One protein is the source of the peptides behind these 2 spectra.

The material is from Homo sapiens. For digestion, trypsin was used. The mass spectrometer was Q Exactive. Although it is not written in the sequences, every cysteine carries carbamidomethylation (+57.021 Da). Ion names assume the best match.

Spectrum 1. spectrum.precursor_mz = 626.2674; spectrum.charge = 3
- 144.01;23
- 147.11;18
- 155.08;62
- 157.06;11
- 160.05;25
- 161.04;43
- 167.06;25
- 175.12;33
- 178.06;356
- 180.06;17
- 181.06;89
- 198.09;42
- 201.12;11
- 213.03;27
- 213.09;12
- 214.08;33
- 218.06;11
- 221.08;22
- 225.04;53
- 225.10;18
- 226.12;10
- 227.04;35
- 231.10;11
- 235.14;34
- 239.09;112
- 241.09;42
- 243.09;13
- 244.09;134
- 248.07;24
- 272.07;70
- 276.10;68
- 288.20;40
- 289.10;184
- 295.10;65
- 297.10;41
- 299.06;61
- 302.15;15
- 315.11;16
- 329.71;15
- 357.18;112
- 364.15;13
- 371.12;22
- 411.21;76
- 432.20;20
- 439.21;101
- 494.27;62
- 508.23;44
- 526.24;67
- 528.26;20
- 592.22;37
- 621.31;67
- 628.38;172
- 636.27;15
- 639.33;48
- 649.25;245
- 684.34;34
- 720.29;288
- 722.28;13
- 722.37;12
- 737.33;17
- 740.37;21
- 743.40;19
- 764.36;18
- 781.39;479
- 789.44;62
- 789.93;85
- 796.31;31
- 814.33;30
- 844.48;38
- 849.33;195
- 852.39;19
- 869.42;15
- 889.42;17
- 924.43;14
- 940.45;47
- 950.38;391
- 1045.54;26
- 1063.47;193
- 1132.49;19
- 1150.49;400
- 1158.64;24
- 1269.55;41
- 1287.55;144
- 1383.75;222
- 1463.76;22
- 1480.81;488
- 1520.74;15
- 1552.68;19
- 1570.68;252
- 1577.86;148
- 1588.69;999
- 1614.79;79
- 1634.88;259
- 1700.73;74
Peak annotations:
- 276.10: y2 +PC
- 432.20: y3 +R
- 649.25: y5 +GC
- 720.29: y6 +A
- 849.33: y7 +E
- 950.38: y8 +T
- 1063.47: y9 +L
- 1150.49: y10 +S
- 1287.55: y11 +H
- 1588.69: y14 +PGF
- 289.10: b2 +CQ
- 364.15: b6(2+)
- 814.33: b7 +S
- 161.04: y1-H2O
- 1132.49: y10-H2O
- 1269.55: y11-H2O
- 1570.68: y14-H2O
- 272.07: b2-NH3
- 796.31: b7-H2O
- 155.08: int(PG)
- 201.12: int(SL)
- 213.09: int(TE-H2O)
- 218.06: int(GC)
- 225.10: int(HS)
- 226.12: int(QP)
- 231.10: int(TE)
- 302.15: int(PGF)
- 439.21: int(PGFH)
- 526.24: int(PGFHS)
Interpretation: CQPGFHSLTEAGCRPC
Conf.: high

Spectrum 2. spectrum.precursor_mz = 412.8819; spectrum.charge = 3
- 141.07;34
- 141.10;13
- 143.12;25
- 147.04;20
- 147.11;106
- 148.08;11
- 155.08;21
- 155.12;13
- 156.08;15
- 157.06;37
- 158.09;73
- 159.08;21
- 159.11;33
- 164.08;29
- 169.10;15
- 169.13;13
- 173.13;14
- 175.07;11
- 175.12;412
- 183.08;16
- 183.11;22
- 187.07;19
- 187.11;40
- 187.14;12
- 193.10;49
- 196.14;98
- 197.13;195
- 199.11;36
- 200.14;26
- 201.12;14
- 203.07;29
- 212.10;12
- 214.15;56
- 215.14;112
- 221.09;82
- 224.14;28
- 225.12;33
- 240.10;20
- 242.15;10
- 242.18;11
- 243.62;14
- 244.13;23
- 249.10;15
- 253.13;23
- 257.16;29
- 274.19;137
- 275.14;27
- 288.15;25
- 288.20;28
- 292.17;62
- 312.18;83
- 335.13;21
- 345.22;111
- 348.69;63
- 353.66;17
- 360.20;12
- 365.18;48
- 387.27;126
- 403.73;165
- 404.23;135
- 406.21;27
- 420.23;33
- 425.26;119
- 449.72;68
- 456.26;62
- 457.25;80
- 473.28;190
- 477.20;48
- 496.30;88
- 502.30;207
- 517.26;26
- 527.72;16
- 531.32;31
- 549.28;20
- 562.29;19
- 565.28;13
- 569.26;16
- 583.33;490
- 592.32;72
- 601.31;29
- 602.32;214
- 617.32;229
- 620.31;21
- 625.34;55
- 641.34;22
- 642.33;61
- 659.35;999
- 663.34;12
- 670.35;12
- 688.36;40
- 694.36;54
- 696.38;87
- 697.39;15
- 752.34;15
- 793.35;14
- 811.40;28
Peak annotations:
- 175.12: y1 +R
- 274.19: y2 +V
- 387.27: y3 +I
- 502.30: y4 +D
- 617.32: y5 +D
- 688.36: y6 +A
- 164.08: b1 +[Delta:H(2)C(2)]-H
- 292.17: b2 +K
- 420.23: b3 +Q
- 549.28: b4 +E
- 275.14: b4(2+)
- 158.09: y1-NH3
- 257.16: y2-NH3
- 670.35: y6-H2O
Interpretation: [Delta:H(2)C(2)]-HKQEADDIVR
Conf.: fairly high

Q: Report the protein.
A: Laminin subunit gamma-1 (LAMC1, P11047).